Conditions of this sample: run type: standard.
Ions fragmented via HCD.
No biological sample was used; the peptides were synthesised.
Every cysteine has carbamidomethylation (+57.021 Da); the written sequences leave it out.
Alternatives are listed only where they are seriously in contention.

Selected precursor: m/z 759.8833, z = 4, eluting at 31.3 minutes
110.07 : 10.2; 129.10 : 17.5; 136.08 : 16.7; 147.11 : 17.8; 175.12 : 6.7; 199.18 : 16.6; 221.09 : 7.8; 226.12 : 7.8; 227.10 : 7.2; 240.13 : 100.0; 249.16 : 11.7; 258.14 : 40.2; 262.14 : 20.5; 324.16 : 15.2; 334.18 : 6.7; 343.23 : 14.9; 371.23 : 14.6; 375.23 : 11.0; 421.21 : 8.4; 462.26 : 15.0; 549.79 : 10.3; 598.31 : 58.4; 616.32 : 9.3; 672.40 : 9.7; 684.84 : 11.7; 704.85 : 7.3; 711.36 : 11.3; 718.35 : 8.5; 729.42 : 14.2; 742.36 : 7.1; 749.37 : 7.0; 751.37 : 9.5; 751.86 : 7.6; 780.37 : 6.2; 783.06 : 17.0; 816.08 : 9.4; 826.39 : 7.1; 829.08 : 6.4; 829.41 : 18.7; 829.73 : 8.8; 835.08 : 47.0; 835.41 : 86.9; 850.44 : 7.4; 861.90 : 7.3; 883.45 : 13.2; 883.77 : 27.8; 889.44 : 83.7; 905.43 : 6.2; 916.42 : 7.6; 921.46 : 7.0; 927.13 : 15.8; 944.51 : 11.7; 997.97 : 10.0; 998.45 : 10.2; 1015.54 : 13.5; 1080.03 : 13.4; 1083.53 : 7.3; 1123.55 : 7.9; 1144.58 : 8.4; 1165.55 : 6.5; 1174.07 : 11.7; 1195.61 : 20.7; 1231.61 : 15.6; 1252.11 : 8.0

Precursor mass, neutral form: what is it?
From (m/z − 1.00728) × 4 we get 3035.504 Da.

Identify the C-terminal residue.
Lysine (K).

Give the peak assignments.
147.11: y1
262.14: y2
375.23: y3
462.26: y4
672.40: y6
729.42: y7
944.51: y9
1015.54: y10
1144.58: y11
1231.61: y12
616.32: y12²⁺
684.84: y13²⁺
889.44: y17²⁺
1080.03: y20²⁺
1123.55: y21²⁺
749.37: y21³⁺
1174.07: y22²⁺
783.06: y22³⁺
816.08: y23³⁺
1252.11: y24²⁺
835.08: y24³⁺
927.13: y26³⁺
258.14: b3
371.23: b4
129.10: y1-H2O
1165.55: y22-NH3²⁺
240.13: b3-H2O
343.23: a4
221.09: internal-YG
226.12: internal-PQ
334.18: internal-IYG
421.21: internal-YGVT
110.07: Imm-H
136.08: Imm-Y
835.41: y24³⁺ isotope

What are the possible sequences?
GSLIYGVTSPQRGHSQHSEASQGPLSLDK, near certain, 99%

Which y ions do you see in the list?
y1, y2, y3, y4, y6, y7, y9, y10, y11, y12, y13, y17, y20, y21, y22, y23, y24 and y26.

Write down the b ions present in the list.
b3 and b4.

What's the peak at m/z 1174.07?
The identity of the m/z 1174.07 peak is y22²⁺: the last 22 residues (TSPQRGHSQHSEASQGPLSLDK), charge 2+.

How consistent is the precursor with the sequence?
m/z calculated: 759.8838. Resulting error: -0.7 ppm.